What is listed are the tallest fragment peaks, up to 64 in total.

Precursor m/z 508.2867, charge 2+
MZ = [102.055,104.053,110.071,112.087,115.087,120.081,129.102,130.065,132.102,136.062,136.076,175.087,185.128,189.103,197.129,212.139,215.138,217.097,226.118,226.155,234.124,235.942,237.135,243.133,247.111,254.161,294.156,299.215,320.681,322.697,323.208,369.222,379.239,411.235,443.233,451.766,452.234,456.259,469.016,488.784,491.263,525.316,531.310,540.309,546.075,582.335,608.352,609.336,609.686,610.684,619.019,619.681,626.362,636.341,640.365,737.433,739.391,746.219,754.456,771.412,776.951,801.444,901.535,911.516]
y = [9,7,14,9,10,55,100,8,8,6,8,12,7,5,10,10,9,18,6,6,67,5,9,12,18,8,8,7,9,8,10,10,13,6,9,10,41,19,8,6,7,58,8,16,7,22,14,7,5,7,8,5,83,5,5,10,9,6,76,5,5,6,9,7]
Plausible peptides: {"NFKTPRGPV": 0.99}
Modifications: none | Molecular formula: C46H74N14O12 | Monoisotopic mass: 1014.5611 Da | Precursor mass error: -2.2 ppm | Bond coverage: 5 of 8 | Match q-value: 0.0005 | Protein: Small ribosomal subunit protein eS17 (RPS17, P08708) | Organism: Homo sapiens | Stretches of unproven order: P5-G7, P8-V9
Peak labels: 215.138: y2, 525.316: y5, 626.362: y6, 754.456: y7, 901.535: y8, 491.263: b4, 801.444: b7, 197.129: y2-H2O, 411.235: y4-NH3, 608.352: y6-H2O, 609.336: y6-NH3, 737.433: y7-NH3, 369.222: y7-NH3^2, 234.124: a2, 254.161: PR internal, 112.087: imm R-NH3, 120.081: imm F

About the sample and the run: Derived from Homo sapiens. The sample: material: peripheral blood mononuclear cells; clinical group: acute myeloid leukemia; extract: HLA-bound peptides (immunoprecipitation). A protease was not used on the sample before the peptides were measured. The spectra were recorded with HCD fragmentation.